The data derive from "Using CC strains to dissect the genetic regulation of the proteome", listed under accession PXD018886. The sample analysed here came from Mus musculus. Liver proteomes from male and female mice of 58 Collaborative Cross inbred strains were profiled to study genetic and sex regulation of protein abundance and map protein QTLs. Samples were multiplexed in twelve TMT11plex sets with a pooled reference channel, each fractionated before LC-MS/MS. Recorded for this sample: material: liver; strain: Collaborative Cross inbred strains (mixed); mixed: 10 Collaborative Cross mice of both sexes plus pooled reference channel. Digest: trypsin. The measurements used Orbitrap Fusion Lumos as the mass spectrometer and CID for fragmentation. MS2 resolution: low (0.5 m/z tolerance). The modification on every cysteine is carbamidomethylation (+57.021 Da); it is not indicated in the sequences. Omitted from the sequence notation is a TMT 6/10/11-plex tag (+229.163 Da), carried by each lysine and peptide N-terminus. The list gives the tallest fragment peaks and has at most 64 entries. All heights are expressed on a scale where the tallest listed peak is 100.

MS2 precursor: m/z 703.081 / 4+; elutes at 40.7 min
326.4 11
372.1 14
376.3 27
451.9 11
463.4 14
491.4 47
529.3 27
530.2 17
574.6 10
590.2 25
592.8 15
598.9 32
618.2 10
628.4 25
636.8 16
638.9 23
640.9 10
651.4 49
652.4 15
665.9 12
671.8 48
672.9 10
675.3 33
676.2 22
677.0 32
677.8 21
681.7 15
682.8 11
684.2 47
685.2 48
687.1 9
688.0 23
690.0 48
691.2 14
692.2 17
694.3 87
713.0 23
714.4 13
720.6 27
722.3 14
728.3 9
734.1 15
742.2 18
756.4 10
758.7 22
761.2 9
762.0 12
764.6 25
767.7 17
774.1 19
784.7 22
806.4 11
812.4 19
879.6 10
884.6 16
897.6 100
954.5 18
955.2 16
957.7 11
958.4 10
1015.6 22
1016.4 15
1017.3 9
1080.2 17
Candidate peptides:
1. TVVVNCNPETVSTDFDECDK, carrying a sodium ion in place of a proton (+21.982 Da) at an undetermined site, probability 90%
Protein match: Carbamoyl-phosphate synthase [ammonia], mitochondrial (Cps1, Q8C196)
Residues: 1010-1029
Taxon: Mus musculus
Measured neutral mass: 2808.295 Da
Interpreted peaks:
326.4 11 none
372.1 14 none
376.3 27 y1
451.9 11 none
463.4 14 none
491.4 47 y2
529.3 27 b3
530.2 17 none
574.6 10 none
590.2 25 none
592.8 15 none
598.9 32 none
618.2 10 none
628.4 25 b4
636.8 16 none
638.9 23 none
640.9 10 y8++
651.4 49 y3
652.4 15 y3 isotope
665.9 12 none
671.8 48 none
672.9 10 none
675.3 33 none
676.2 22 none
677.0 32 none
677.8 21 none
681.7 15 none
682.8 11 none
684.2 47 y9++
685.2 48 none
687.1 9 none
688.0 23 none
690.0 48 none
691.2 14 none
692.2 17 none
694.3 87 none
713.0 23 b11-H2O++
714.4 13 none
720.6 27 none
722.3 14 none
728.3 9 none
734.1 15 y10++
742.2 18 none
756.4 10 none
758.7 22 none
761.2 9 none
762.0 12 none
764.6 25 none
767.7 17 none
774.1 19 none
784.7 22 none
806.4 11 none
812.4 19 none
879.6 10 none
884.6 16 b14++
897.6 100 y13++
954.5 18 y14++
955.2 16 none
957.7 11 none
958.4 10 none
1015.6 22 b16++
1016.4 15 none
1017.3 9 none
1080.2 17 b17++